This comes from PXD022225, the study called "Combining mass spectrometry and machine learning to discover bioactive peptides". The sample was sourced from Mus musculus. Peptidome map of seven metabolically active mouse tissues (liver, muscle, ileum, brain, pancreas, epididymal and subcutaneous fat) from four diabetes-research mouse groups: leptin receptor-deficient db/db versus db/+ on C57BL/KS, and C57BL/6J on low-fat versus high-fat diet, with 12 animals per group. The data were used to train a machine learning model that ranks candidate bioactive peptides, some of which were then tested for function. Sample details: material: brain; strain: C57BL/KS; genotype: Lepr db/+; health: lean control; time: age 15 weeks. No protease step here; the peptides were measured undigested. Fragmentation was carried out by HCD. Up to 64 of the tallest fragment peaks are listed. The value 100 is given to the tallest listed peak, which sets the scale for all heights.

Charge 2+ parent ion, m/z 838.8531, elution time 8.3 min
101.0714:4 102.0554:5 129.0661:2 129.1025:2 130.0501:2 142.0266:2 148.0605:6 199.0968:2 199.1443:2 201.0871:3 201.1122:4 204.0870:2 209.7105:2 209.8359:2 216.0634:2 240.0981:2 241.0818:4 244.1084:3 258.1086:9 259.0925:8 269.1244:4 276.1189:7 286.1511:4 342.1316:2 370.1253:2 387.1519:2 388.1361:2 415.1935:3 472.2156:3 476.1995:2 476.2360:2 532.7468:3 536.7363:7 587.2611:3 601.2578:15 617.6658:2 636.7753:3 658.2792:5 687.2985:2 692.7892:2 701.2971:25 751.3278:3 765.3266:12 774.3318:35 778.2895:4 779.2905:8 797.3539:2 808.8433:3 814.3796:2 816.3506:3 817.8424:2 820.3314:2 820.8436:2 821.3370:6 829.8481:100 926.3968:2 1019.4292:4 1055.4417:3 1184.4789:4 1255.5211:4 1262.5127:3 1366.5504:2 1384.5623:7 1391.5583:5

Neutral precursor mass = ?
That works out to 1675.692 Da: (m/z − 1.00728) × 2.

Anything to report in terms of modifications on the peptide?
Modifications to report: none.

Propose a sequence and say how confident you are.
ERENEREEEAEQE (confidence 99%)

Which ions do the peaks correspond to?
148.0605 y1
276.1189 y2
476.1995 y4
1019.4292 y8
1262.5127 y10
1391.5583 y11
774.3318 y12(2+)
286.1511 b2
415.1935 b3
658.2792 b5
814.3796 b6
472.2156 b7(2+)
536.7363 b8(2+)
601.2578 b9(2+)
636.7753 b10(2+)
701.2971 b11(2+)
765.3266 b12(2+)
130.0501 y1-18
258.1086 y2-18
259.0925 y2-17
387.1519 y3-18
388.1361 y3-17
269.1244 b2-17
797.3539 b6-17
926.3968 b7-17
1055.4417 b8-17
1184.4789 b9-17
1255.5211 b10-17
1384.5623 b11-17
692.7892 b11-17(2+)
102.0554 a1
829.8481 precursor-18(2+)
201.0871 internal-EA
101.0714 Imm-Q